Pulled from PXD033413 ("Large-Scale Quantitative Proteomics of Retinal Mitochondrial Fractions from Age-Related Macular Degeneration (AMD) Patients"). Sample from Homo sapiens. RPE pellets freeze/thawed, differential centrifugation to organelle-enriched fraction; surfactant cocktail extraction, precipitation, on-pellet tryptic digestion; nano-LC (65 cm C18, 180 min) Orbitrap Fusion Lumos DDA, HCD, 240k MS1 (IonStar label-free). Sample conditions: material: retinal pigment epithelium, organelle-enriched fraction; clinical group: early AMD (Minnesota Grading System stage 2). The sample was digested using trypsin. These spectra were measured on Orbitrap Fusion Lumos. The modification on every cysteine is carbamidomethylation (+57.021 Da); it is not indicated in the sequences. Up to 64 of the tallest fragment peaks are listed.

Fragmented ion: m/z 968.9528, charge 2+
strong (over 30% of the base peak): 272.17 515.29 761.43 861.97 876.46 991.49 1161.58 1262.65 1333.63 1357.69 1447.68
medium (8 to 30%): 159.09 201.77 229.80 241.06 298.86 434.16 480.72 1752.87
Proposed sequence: AVGDFNGDGIDDFVSGVPR
How sure: strong
Other possibilities: none
Modifications: none; Calculated monoisotopic mass: 1935.8963 Da; Explained intensity: 59%; Source protein: Integrin alpha-V (ITGAV, P06756); Position in protein: 257-275; Protein's organism: Homo sapiens; Neutral mass: 1935.891 Da; Specificity: one end was not made by the enzyme; Order not fixed by the main ion series: A1-F5, G7-D8, G9-I10, F13-V14, S15-V17, P18-R19
Peak labels: 272.17 y2; 515.29 y5; 761.43 y7; 876.46 y8; 991.49 y9; 1161.58 y11; 1333.63 y13; 1447.68 y14